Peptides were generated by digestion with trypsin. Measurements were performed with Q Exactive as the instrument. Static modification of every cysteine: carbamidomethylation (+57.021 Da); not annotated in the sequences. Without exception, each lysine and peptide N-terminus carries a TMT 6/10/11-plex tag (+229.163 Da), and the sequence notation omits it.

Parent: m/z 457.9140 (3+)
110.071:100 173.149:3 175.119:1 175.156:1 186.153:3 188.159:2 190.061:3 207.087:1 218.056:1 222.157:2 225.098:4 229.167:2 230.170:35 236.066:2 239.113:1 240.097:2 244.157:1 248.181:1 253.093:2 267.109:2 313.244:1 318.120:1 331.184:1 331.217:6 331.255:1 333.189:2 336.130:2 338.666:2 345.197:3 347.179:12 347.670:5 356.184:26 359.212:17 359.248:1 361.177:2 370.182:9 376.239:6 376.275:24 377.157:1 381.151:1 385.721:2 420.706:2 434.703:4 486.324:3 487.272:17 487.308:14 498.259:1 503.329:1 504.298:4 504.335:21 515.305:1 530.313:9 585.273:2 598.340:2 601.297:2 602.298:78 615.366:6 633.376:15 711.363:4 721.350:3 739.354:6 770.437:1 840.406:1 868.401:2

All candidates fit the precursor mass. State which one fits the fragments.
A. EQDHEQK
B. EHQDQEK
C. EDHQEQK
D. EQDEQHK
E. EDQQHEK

Choice A (EQDHEQK). Ion matches (b and y): 12 for A, 5 for B, 8 for C, 6 for D and 5 for E.

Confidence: near certain, 99%
Fragment matches: immonium H = 110.07; int DH-CO = 225.10; whole tag = 230.17; int HE-CO = 239.11; y2-NH3++ = 244.16; int DH = 253.09; int HE = 267.11; a1 = 331.22; b1 = 359.21; y1-NH3 = 359.25; b4-H2O++ = 361.18; b4++ = 370.18; y1 = 376.28; int QDH = 381.15; y4++ = 385.72; b5++ = 434.70; y2-H2O = 486.32; b2 = 487.27; y2-NH3 = 487.31; y6-H2O++ = 498.26; y2 = 504.34; b3-NH3 = 585.27; b3 = 602.30; y3-H2O = 615.37; y3 = 633.38; a4 = 711.36; b4-H2O = 721.35; b4 = 739.35; y4 = 770.44; a5 = 840.41; b5 = 868.40